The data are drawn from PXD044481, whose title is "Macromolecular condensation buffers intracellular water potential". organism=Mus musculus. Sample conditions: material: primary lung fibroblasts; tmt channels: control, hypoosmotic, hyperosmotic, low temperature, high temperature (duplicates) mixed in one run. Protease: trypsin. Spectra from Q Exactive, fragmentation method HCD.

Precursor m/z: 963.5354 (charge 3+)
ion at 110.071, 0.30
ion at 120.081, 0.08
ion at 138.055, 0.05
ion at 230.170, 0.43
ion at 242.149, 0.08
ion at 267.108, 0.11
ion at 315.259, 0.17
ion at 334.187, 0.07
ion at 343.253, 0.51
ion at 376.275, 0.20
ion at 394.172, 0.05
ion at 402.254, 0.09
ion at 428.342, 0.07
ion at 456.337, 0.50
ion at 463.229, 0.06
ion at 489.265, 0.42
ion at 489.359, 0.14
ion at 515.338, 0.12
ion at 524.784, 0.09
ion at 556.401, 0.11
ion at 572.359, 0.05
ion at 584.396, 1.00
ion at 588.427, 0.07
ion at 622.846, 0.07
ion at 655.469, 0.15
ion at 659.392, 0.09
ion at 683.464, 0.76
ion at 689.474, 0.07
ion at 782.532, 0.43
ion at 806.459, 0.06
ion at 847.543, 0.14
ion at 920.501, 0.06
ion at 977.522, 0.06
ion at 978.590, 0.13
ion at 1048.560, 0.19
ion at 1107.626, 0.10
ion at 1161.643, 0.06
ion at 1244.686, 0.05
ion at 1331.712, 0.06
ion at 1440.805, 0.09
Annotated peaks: 110.071 Imm-H; 120.081 Imm-F; 230.170 tag ion; 242.149 int(AIG); 334.187 int(PVH); 376.275 y1; 402.254 b2; 463.229 int(PVHE); 489.359 y2; 515.338 b3; 572.359 b4; 588.427 y3; 622.846 y9++; 659.392 b5; 689.474 y4; 806.459 b6; 847.543 y6; 920.501 b7; 977.522 b8; 978.590 y7; 1048.560 b9; 1107.626 y8; 1161.643 b10; 1244.686 y9; 1331.712 b12-H2O; 1440.805 y11
Peptide call: (tmt)-TAIGSFNGALSTVPVHEMGTTVIK(tmt) - almost certain
Molecular formula: C123[13C]8H216N30[15N]2O38S
Precursor error: -1.4 ppm
Explained intensity: 40%
Bond coverage: 18 of 23
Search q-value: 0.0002
Observed mass: 2887.584 Da
Stretches of unproven order: T1-A2, S11-V13, P14-V15, G19-T20